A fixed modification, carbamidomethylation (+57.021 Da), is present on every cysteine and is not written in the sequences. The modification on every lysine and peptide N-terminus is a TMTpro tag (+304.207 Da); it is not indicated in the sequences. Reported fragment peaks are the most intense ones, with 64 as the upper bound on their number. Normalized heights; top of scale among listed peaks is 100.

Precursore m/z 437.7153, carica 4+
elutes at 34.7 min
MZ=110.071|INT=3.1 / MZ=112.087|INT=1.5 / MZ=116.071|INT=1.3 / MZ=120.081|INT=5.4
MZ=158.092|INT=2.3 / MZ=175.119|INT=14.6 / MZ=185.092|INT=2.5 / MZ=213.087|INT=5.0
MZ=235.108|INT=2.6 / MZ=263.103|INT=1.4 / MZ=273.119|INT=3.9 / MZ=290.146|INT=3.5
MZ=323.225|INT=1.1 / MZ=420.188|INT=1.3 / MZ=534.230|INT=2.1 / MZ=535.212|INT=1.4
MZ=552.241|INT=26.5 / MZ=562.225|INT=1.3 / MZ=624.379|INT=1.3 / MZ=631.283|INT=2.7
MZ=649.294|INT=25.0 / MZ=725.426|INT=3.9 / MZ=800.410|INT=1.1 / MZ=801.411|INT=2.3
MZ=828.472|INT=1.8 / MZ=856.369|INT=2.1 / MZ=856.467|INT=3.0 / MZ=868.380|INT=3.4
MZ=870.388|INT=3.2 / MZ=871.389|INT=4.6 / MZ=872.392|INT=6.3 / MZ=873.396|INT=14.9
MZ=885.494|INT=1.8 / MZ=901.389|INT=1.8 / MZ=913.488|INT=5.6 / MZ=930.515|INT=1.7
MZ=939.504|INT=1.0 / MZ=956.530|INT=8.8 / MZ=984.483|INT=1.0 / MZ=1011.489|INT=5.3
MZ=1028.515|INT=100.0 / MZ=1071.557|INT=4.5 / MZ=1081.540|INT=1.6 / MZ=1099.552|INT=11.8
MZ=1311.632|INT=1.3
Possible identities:
#1 RYTMGDAPDFDR: very high
Error: +0.0 ppm; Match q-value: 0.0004; Observed mass: 1746.832 Da
Matched peaks:
MZ=110.071|INT=3.1 = ? / MZ=112.087|INT=1.5 = immonium R-NH3 / MZ=116.071|INT=1.3 = ? / MZ=120.081|INT=5.4 = immonium F
MZ=158.092|INT=2.3 = y1-NH3 / MZ=175.119|INT=14.6 = y1 / MZ=185.092|INT=2.5 = int PD-CO / MZ=213.087|INT=5.0 = int PD
MZ=235.108|INT=2.6 = int DF-CO / MZ=263.103|INT=1.4 = int DF / MZ=273.119|INT=3.9 = y2-NH3 / MZ=290.146|INT=3.5 = y2
MZ=323.225|INT=1.1 = ? / MZ=420.188|INT=1.3 = y3-NH3 / MZ=534.230|INT=2.1 = y4-H2O / MZ=535.212|INT=1.4 = y4-NH3
MZ=552.241|INT=26.5 = y4 / MZ=562.225|INT=1.3 = ? / MZ=624.379|INT=1.3 = b2 / MZ=631.283|INT=2.7 = y5-H2O
MZ=649.294|INT=25.0 = y5 / MZ=725.426|INT=3.9 = b3 / MZ=800.410|INT=1.1 = ? / MZ=801.411|INT=2.3 = ?
MZ=828.472|INT=1.8 = a4 / MZ=856.369|INT=2.1 = ? / MZ=856.467|INT=3.0 = b4 / MZ=868.380|INT=3.4 = ?
MZ=870.388|INT=3.2 = ? / MZ=871.389|INT=4.6 = ? / MZ=872.392|INT=6.3 = ? / MZ=873.396|INT=14.9 = ?
MZ=885.494|INT=1.8 = a5 / MZ=901.389|INT=1.8 = ? / MZ=913.488|INT=5.6 = b5 / MZ=930.515|INT=1.7 = ?
MZ=939.504|INT=1.0 = ? / MZ=956.530|INT=8.8 = ? / MZ=984.483|INT=1.0 = ? / MZ=1011.489|INT=5.3 = b6-NH3
MZ=1028.515|INT=100.0 = b6 / MZ=1071.557|INT=4.5 = a7 / MZ=1081.540|INT=1.6 = b7-H2O / MZ=1099.552|INT=11.8 = b7
MZ=1311.632|INT=1.3 = b9

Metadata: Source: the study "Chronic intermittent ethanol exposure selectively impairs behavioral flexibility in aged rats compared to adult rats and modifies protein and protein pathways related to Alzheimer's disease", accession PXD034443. Derived from Rattus norvegicus. Sample conditions: material: hippocampus; time: young adult (8 weeks old at start); tmt mix: ethanol gavage and water gavage rats; fraction: 20. Cleaved with trypsin. Instrument = Q Exactive HF.